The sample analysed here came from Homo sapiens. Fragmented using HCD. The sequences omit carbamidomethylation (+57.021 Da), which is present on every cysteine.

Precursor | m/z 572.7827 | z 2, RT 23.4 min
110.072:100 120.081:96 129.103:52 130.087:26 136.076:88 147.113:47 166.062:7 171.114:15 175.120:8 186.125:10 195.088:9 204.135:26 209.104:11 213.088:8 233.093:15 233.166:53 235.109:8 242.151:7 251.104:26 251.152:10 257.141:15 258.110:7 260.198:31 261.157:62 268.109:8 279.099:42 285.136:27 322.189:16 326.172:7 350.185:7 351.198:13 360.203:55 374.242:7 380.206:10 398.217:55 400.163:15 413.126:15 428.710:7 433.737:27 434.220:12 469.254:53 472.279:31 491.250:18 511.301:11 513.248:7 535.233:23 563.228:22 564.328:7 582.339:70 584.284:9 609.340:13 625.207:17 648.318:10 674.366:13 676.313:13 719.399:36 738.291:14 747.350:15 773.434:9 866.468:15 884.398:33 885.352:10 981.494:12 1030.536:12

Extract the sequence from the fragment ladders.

The precursor has m/z 572.7827 and charge 2+, which gives a neutral mass of 1143.551 Da.

Reading from the C-terminal end, the y series starts at water plus a proton (19.018):
y1 147.113: +128.095 = K
y2 204.135: +57.022 = G
y3 261.157: +57.022 = G
y4 398.217: +137.060 = H
y5 469.254: +71.037 = A
y6 582.339: +113.085 = L/I
y7 719.399: +137.060 = H
y8 866.468: +147.069 = F
y9 981.494: +115.026 = D
Last y ion to whole peptide (MH+): 163.06 = Y

b ions: N-terminus first, starting mass one proton (1.007):
b2 279.099: +278.092 = possibly D + Y, or F + M, or M + M(+15.99) (order not shown)
b4 563.228: +284.129 = possibly F + H (order not shown)
b5 676.313: +113.085 = L/I
b6 747.350: +71.037 = A

Assigned peptide YDFHLAHGGK, theoretical mass 1143.546 Da. These steps cannot tell L from I.

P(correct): 99%
Assigned peaks: imm(H) at 110.072; imm(F) at 120.081; y1-H2O at 129.103; y1-NH3 at 130.087; imm(Y) at 136.076; y1 at 147.113; y2-H2O at 186.125; HG internal at 195.088; y2 at 204.135; AH internal at 209.104; a2 at 251.104; HL internal at 251.152; FH-CO internal at 257.141; y3 at 261.157; b2 at 279.099; FH internal at 285.136; HLA internal at 322.189; y7 2+ at 360.203; y4-H2O at 380.206; y4 at 398.217; DFH internal at 400.163; y8 2+ at 433.737; y5 at 469.254; y9 2+ at 491.250; DFHL internal at 513.248; a4 at 535.233; b4 at 563.228; y6 at 582.339; a5 at 648.318; b5 at 676.313; y7 at 719.399; b6 at 747.350; y8 at 866.468; y9 at 981.494